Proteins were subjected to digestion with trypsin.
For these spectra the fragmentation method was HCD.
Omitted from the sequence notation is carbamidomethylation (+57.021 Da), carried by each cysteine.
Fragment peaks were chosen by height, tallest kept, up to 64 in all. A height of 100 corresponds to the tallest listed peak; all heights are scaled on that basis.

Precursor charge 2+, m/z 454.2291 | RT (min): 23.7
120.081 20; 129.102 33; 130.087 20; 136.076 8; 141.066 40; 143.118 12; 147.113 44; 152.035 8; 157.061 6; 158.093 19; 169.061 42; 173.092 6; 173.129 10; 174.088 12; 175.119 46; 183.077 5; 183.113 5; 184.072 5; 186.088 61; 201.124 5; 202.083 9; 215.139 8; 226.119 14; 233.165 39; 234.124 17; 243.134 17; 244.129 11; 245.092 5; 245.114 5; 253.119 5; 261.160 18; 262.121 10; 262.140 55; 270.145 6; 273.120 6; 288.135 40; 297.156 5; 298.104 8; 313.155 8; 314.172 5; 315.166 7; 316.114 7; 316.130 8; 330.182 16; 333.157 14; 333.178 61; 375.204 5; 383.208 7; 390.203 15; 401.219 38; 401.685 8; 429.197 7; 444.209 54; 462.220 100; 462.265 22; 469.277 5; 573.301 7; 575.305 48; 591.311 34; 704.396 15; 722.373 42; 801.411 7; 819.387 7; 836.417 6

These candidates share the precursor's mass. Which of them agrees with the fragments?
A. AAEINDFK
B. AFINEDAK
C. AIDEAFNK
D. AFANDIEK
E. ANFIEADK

Option E. Ion types: b and y; matched: 2 for A, 4 for B, 4 for C, 2 for D and 9 for E.

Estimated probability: 0.99
Peaks accounted for:
immonium F	120.081
y1-H2O+	129.102
y1-NH3+	130.087
y1+	147.113
a2+	158.093
b2-NH3+	169.061
b2+	186.088
int(IE-CO)	215.139
int(FI-CO)	233.165
int(NF-CO)	234.124
int(IE)	243.134
y2-H2O+	244.129
y2-NH3+	245.114
int(FI)	261.160
int(NF)	262.121
y2+	262.140
int(EAD-H2O)	298.104
int(IEA)	314.172
y3-H2O+	315.166
int(EAD)	316.114
b3-NH3+	316.130
b3+	333.157
y3+	333.178
int(NFI)	375.204
int(FIE)	390.203
int(IEAD)	429.197
y4-H2O+	444.209
y4+	462.220
y5+	575.305
y6+	722.373
y7-NH3+	819.387
y7+	836.417